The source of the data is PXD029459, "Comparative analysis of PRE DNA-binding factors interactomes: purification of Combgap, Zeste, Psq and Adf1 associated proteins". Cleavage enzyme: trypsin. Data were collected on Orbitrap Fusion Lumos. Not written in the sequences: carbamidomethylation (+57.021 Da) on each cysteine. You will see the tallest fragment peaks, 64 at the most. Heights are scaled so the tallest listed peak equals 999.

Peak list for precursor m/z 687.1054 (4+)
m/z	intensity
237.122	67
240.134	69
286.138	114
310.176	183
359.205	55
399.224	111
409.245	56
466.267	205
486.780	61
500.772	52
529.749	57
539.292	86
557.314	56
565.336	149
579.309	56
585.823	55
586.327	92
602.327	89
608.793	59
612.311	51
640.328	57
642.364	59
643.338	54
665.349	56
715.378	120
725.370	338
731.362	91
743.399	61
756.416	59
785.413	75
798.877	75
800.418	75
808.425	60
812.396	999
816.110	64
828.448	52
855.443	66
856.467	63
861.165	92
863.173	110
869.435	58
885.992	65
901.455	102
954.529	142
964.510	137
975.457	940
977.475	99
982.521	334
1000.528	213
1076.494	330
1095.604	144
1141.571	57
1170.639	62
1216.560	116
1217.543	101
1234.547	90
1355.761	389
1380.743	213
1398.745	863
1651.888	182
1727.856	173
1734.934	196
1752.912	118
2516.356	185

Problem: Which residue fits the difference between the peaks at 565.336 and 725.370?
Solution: Subtraction gives 160.034, which matches the residue mass of cysteine (C) with carbamidomethylation (160.031).

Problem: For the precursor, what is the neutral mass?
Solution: Evaluating 4 × (m/z − 1.00728) gives 2744.392 Da.

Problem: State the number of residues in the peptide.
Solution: 25 residues long.

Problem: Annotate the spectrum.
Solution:
  310.176 y2
  409.245 y3
  466.267 y4
  565.336 y5
  725.370 y6
  812.396 y7
  975.457 y8
  1076.494 y9
  743.399 b6
  800.418 b7
  901.455 b8
  1000.528 b9
  500.772 b9^2
  557.314 b10^2
  1170.639 b11
  585.823 b11^2
  642.364 b12^2
  1398.745 b13
  756.416 b14^2
  885.992 b17^2
  529.749 y9-H2O^2
  1216.560 y11-H2O
  1217.543 y11-NH3
  608.793 y11-H2O^2
  1727.856 y16-H2O
  964.510 y18-H2O^2
  240.134 b2-H2O
  612.311 b5-H2O
  982.521 b9-H2O
  1095.604 b10-H2O
  1380.743 b13-H2O
  1651.888 b16-H2O
  1752.912 b17-H2O
  286.138 internal GID
  399.224 internal IGID

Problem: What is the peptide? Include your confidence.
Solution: EKDKELGTVIGIDLGTTYSCVGVYK (prob. 99%)

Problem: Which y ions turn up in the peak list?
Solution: y2, y3, y4, y5, y6, y7, y8 and y9.

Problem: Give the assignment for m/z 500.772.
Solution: m/z: 500.772 | Ion: b9^2 | Description: the first 9 residues (EKDKELGTV), charge 2+